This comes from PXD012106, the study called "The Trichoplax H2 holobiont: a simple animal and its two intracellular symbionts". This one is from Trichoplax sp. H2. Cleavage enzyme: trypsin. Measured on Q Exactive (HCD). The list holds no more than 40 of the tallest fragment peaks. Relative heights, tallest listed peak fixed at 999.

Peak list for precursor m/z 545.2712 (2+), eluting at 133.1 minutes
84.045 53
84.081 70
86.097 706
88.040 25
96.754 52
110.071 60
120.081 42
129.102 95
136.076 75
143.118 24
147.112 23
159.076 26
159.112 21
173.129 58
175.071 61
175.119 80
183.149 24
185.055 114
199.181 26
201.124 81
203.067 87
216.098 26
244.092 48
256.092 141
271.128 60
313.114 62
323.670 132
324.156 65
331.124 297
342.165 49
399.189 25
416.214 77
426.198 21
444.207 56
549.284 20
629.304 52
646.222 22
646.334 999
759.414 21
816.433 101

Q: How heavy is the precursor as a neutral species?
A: 1088.528 Da, which is the difference m/z − 1.00728 multiplied by 2.

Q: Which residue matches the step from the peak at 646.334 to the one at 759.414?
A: The observed gap, 113.080, agrees with the residue mass of leucine or isoleucine (L/I), 113.084.

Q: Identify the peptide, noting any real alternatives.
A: DSAGLPLTC(+57.02)R
Est. probability: 99%

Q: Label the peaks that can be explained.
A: imm(L/I) (86.097), a1 (88.040), int(SA) (159.076), a2 (175.071), y1 (175.119), b2-H2O (185.055), b2 (203.067), int(SAG) (216.098), b3-H2O (256.092), b4-H2O (313.114), y5++ (323.670), b4 (331.124), a5 (416.214), b5-H2O (426.198), b5 (444.207), y4 (549.284), y5-NH3 (629.304), y5 (646.334), y6 (759.414), y7 (816.433)